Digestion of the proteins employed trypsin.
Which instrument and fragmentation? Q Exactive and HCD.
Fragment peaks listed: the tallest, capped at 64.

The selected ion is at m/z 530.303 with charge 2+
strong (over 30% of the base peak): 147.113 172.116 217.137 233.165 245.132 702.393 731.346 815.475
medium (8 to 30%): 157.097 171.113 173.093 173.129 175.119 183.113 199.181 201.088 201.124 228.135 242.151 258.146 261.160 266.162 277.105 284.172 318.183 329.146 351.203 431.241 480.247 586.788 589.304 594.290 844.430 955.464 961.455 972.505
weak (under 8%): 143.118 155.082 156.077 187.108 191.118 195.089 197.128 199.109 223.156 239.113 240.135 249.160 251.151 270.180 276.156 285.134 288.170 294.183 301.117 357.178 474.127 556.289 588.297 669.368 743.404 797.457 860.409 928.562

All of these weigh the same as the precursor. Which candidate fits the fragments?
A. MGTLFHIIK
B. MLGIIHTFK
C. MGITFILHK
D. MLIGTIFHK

D
Matching the b and y ions to the spectrum gives 2 for A, 5 for B, 3 for C and 7 for D.

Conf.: confident
Peaks accounted for:
mz,ion
217.137,a2
815.475,y7
702.393,y6
147.113,y1
245.132,b2
284.172,y2
431.241,y3
266.162,y2-H2O
928.562,y8